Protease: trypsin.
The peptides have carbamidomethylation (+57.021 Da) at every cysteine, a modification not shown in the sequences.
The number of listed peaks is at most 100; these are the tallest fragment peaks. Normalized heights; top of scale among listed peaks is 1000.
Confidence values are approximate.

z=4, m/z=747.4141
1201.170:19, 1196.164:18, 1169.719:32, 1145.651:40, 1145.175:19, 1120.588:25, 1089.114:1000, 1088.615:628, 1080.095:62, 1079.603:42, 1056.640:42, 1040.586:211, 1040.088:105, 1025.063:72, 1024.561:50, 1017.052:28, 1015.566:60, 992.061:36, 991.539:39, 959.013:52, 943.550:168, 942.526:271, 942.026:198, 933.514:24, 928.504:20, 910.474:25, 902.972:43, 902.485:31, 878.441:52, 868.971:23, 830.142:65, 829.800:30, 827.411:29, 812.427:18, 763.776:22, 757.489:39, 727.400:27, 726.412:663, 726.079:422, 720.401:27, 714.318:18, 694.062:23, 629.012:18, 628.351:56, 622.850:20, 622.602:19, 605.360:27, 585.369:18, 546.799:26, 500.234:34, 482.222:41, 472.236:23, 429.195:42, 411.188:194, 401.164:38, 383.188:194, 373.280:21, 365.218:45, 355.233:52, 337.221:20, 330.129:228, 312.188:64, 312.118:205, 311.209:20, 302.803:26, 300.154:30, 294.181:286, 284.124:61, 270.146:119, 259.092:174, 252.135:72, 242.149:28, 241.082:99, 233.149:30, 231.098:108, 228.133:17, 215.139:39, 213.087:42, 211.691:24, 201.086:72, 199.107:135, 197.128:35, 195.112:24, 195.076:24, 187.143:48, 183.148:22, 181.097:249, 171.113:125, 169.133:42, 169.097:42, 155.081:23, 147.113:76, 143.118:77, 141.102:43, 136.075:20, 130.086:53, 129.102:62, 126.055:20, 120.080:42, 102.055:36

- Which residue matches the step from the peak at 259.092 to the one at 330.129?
  Gap: 71.037 | Match: alanine (A) | Residue mass: 71.037

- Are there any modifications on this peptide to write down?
  No, there is none to report.

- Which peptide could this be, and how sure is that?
  EEAVAPTLPPVPTKEEELLGEIRDLLK
Conf.: very high
Not ruled out: none

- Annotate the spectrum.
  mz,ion
102.055,a1
129.102,y1-H2O
130.086,y1-NH3
147.113,y1
187.143,y3²⁺
231.098,a2
241.082,b2-H2O
242.149,internal AVA
252.135,internal APT-H2O
259.092,b2
270.146,internal APT
294.181,internal PPV
300.154,internal EAV
312.118,b3-H2O
330.129,b3
373.280,y3
411.188,b4-H2O
429.195,b4
472.236,a5
482.222,b5-H2O
500.234,b5
585.369,y10²⁺
605.360,internal PTLPPV
628.351,y16³⁺
726.079,y19³⁺
726.412,y19³⁺ 13C
757.489,y6
763.776,y20³⁺
829.800,y22³⁺
830.142,y22³⁺ 13C
933.514,y16-NH3²⁺
942.026,y16²⁺
942.526,y16²⁺ 13C
943.550,y8
1040.088,y18²⁺
1040.586,y18²⁺ 13C
1056.640,y9
1079.603,y19-H2O²⁺
1080.095,y19-NH3²⁺
1088.615,y19²⁺
1089.114,y19²⁺ 13C
1169.719,y10

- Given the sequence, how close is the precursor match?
  Since the calculated m/z is 747.4141, the error works out to 0.0 ppm.

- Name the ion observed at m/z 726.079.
  The ion y19³⁺ gives the peak at m/z 726.079; it corresponds to the last 19 residues (PPVPTKEEELLGEIRDLLK), charge 3+.